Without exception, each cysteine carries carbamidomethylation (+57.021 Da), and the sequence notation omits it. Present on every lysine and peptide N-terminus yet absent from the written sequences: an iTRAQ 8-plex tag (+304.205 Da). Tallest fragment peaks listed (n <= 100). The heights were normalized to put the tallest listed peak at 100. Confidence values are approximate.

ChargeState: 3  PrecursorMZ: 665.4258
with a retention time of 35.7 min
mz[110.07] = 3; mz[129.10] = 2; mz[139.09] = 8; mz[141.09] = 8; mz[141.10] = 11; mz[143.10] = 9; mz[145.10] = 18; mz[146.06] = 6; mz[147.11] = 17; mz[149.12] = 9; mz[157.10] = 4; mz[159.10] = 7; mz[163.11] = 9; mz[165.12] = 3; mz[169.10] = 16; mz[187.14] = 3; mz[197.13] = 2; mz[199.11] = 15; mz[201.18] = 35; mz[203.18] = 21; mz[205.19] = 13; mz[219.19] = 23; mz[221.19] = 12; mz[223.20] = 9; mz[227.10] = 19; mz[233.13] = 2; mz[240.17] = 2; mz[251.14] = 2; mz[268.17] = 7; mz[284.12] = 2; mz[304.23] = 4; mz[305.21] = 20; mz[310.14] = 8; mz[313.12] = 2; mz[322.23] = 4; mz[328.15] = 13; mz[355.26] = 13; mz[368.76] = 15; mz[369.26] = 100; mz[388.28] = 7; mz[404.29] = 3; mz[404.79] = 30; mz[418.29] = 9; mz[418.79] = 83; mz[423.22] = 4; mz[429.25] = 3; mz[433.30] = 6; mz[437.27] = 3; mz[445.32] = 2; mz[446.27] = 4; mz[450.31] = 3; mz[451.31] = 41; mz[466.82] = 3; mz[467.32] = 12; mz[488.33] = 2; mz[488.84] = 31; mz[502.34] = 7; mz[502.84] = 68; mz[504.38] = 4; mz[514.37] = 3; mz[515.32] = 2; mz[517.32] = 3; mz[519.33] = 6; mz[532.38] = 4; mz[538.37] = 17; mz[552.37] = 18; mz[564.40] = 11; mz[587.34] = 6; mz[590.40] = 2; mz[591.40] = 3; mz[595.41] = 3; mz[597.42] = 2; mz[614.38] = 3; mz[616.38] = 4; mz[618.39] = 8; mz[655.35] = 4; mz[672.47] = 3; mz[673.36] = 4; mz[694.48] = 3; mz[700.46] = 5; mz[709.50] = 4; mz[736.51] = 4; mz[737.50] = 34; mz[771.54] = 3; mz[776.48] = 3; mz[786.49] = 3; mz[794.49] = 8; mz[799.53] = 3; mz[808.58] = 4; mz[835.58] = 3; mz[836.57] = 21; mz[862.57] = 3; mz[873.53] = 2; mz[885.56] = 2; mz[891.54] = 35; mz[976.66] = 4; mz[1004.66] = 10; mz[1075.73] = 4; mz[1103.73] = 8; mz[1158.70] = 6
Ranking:
1. KVPAVPETLK (prob. 99%)
Mods: only the fixed ones
Elemental formula: C71[13C]21H160N21[15N]3O23
Theoretical neutral mass: 1993.2704 Da
Precursor mass error: -7.4 ppm
Share of listed intensity explained: 55%
Bonds covered: 8 of 9
Precursor neutral mass: 1993.256 Da
Order not shown by the fragments: E7-T8
Marked peaks:
- 141.10: internal PA-CO
- 169.10: internal PA
- 197.13: internal VP
- 199.11: internal PE-CO
- 227.10: internal PE
- 268.17: internal VPA
- 305.21: intact tag
- 310.14: internal PET-H2O
- 328.15: internal PET
- 369.26: b1 2+
- 418.79: b2 2+
- 433.30: y1-H2O
- 437.27: y5-H2O 2+
- 446.27: y5 2+
- 451.31: y1
- 467.32: b3 2+
- 502.84: b4 2+
- 552.37: b5 2+
- 564.40: y2
- 709.50: a1
- 737.50: b1
- 776.48: y4-H2O
- 794.49: y4
- 808.58: a2
- 836.57: b2
- 873.53: y5-H2O
- 891.54: y5
- 1004.66: b4
- 1075.73: a5
- 1103.73: b5
- 1158.70: y8

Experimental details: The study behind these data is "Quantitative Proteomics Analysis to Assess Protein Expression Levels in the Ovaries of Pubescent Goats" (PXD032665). Material from Capra hircus was analysed. The sample: strain: Anhui white goat; material: ovary; itraq mix: prepubertal and pubertal ovaries. The protease used was trypsin. The mass spectrometer was Q Exactive HF.